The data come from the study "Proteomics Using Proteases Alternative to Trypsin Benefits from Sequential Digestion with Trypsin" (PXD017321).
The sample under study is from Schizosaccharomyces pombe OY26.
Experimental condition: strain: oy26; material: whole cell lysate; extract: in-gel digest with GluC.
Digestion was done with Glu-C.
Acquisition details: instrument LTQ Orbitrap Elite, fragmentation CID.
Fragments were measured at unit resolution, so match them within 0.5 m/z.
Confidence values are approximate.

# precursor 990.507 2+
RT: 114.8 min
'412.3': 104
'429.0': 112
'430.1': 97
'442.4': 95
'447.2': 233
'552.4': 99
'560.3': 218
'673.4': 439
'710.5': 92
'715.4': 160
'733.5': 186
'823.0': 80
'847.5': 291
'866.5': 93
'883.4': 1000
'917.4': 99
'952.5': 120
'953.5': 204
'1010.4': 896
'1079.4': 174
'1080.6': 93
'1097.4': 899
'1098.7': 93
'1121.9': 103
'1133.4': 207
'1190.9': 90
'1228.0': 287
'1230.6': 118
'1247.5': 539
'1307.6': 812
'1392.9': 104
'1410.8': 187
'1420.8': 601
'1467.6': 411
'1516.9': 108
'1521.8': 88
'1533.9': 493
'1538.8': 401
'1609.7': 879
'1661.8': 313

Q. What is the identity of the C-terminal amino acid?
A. E, glutamate.

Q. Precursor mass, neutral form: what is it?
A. Taking the proton mass 1.00728 off the m/z and then multiplying by 2 gives 1978.999 Da.

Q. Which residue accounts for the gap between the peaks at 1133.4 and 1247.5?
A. The step is 114.1; asparagine (N) has residue mass 114.0 and matches it.

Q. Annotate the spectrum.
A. [(447.2, "y4"), (560.3, "y5"), (673.4, "y6"), (883.4, "y8"), (1133.4, "y10"), (1247.5, "y11"), (1410.8, "y12"), (1467.6, "y13"), (1538.8, "y14"), (1609.7, "y15"), (442.4, "b5"), (733.5, "b8"), (847.5, "b9"), (1010.4, "b10"), (1097.4, "b11"), (1307.6, "b13"), (1420.8, "b14"), (1533.9, "b15"), (1661.8, "b16"), (429.0, "y4-H2O"), (866.5, "y8-NH3"), (952.5, "y9-H2O"), (953.5, "y9-NH3"), (1230.6, "y11-NH3"), (1521.8, "y14-NH3"), (552.4, "b7-H2O"), (715.4, "b8-H2O"), (1079.4, "b11-H2O"), (1516.9, "b15-NH3")]

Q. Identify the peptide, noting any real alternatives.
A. SAIVAAGYNYSPILLQGNE
Confidence in the match: almost certain, 99%

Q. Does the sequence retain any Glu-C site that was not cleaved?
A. No missed sites.

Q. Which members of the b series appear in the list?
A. b5, b8, b9, b10, b11, b13, b14, b15 and b16.

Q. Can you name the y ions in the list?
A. y4, y5, y6, y8, y10, y11, y12, y13, y14 and y15.